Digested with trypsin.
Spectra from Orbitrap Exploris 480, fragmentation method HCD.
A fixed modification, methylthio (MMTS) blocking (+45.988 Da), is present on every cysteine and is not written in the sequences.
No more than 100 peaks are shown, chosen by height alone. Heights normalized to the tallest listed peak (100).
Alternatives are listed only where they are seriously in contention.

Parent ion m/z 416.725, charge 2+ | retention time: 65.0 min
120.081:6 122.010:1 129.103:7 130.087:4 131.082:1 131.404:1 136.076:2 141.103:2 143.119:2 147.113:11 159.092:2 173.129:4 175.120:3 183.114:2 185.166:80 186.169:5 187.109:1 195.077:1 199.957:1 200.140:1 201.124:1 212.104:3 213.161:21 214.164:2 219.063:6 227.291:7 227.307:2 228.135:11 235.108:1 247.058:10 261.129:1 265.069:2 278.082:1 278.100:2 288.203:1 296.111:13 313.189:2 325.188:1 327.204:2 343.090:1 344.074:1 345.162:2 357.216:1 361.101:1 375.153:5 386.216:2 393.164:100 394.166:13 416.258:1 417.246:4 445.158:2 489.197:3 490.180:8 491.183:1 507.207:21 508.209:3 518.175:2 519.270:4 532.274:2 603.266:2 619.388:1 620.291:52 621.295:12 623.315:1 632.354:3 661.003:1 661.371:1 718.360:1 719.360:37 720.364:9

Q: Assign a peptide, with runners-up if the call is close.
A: IVLNPCK (secure, 99%)

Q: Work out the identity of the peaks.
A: 147.113 y1, 296.111 y2, 393.164 y3, 507.207 y4, 620.291 y5, 719.360 y6, 213.161 b2, 129.103 y1-H2O, 130.087 y1-NH3, 278.100 y2-H2O, 375.153 y3-H2O, 489.197 y4-H2O, 490.180 y4-NH3, 603.266 y5-NH3, 185.166 a2, 200.140 internal LN-CO, 212.104 internal NP, 219.063 internal PC-CO, 228.135 internal LN, 247.058 internal PC, 325.188 internal LNP, 327.204 internal VLN, 361.101 internal NPC, 186.169 a2 M+1, 214.164 b2 M+1, 394.166 y3 M+1, 491.183 y4-NH3 M+1, 508.209 y4 M+1, 621.295 y5 M+1, 720.364 y6 M+1

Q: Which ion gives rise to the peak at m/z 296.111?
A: For m/z 296.111, the assignment is y2: the last 2 residues (CK), charge 1+.

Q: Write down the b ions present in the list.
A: b2.

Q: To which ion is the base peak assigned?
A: The annotation at m/z 393.164 is y3, which stands for the last 3 residues (PCK), charge 1+.